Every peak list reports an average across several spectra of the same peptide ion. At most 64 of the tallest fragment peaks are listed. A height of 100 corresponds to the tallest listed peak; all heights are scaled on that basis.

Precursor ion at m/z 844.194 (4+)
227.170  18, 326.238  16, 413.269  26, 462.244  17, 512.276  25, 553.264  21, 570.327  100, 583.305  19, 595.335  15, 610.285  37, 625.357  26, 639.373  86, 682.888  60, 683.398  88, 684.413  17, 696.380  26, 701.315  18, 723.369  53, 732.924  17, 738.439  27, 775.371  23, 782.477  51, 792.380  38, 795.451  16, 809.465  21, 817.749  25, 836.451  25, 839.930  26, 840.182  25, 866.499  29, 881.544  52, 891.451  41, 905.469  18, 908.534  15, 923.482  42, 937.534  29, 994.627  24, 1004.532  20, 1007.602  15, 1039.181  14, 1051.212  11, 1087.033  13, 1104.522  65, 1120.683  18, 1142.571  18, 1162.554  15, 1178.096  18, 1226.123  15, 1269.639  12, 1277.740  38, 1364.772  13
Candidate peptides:
1) HSTAGVGLISPPPHHDIYSIEDLAQLIHDLK, fairly confident, 90%
PTMs: none
Elemental formula: C152H237N41O46
Theoretical neutral mass: 3372.7466 Da
Explained intensity: 33%
Backbone bonds with an ion: 11 of 30
Fragment assignments: [(462.244, "b10^2"), (512.276, "y4"), (553.264, "b6"), (610.285, "b7"), (625.357, "y5"), (723.369, "b8"), (738.439, "y6"), (775.371, "b22^3"), (817.749, "y21^3"), (836.451, "b9"), (839.930, "precursor-NH3^4"), (840.182, "precursor-NH3^4+i"), (866.499, "y7"), (905.469, "b10-H2O"), (923.482, "b10"), (937.534, "y8"), (1162.554, "b22^2"), (1226.123, "y21^2"), (1269.639, "y22^2")]

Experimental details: Taxonomy: Zea mays. Ion dissociation was performed by CID.